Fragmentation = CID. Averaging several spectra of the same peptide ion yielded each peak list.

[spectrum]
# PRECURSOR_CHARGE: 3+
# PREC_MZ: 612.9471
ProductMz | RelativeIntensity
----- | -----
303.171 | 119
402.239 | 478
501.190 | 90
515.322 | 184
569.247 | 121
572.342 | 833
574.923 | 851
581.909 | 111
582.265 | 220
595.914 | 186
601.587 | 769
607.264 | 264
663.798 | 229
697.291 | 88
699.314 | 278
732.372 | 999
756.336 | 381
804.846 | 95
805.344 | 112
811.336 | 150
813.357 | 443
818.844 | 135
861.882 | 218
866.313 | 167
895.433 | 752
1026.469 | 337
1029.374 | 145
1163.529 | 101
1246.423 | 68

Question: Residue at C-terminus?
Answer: Residue: arginine (R).

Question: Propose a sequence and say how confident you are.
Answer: NPNNAYHMYC[Carbamidomethyl]GIVQR
Match confidence: 0.99
Other contenders: n/a

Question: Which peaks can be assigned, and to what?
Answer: y2 303.17 | y3 402.24 | y4 515.32 | y5 572.34 | y14^3+ 574.92 | y9^2+ 582.27 | precursor-NH3^3+ 607.26 | y10^2+ 663.80 | int. PNNAYH 697.29 | y11^2+ 699.31 | y6 732.37 | y12^2+ 756.34 | y13-NH3^2+ 804.85 | y13-NH3^2+ iso1 805.34 | b7 811.34 | y13^2+ 813.36 | y14^2+ 861.88 | y7 895.43 | y8 1026.47 | y9 1163.53